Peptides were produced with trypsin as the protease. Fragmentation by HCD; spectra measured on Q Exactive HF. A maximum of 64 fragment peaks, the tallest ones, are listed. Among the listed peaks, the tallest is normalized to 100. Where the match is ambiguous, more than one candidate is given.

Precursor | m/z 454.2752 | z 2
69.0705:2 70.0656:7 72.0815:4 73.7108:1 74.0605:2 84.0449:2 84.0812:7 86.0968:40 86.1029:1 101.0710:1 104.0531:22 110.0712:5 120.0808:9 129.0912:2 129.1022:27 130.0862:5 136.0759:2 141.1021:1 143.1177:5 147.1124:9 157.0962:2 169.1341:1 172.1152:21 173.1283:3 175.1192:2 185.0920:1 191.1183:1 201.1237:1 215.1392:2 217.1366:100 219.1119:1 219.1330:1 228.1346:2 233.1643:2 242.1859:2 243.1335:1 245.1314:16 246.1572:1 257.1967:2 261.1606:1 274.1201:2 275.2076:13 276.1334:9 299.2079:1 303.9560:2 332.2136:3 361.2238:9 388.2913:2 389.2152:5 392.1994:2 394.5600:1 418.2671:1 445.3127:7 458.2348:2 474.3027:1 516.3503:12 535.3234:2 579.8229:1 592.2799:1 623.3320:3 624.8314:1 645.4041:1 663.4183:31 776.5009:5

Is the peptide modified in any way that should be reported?
No modifications to list.

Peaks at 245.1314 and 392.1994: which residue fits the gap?
Subtraction gives 147.0680, which matches the residue mass of phenylalanine (F) (147.0684).

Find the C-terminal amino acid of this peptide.
K, lysine.

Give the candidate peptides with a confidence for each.
MIFAGIKK
ID confidence: 99%

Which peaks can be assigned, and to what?
imm(K-NH3) = 84.0812; imm(L/I) = 86.0968; imm(M) = 104.0531; imm(F) = 120.0808; y1-H2O = 129.1022; y1-NH3 = 130.0862; y1 = 147.1124; int FA-CO = 191.1183; a2 = 217.1366; int FA = 219.1119; int IF-CO = 233.1643; int IK = 242.1859; b2 = 245.1314; y2-H2O = 257.1967; int IF = 261.1606; y2 = 275.2076; int FAG = 276.1334; int GIK = 299.2079; y6++ = 332.2136; y3 = 388.2913; int IFAG = 389.2152; b3 = 392.1994; y4 = 445.3127; y5 = 516.3503; y6 = 663.4183; y7 = 776.5009

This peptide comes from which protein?
Cytochrome c, testis-specific (Cyct, P00015), residues 81 to 88 (not unique: other genes encoding it, 3).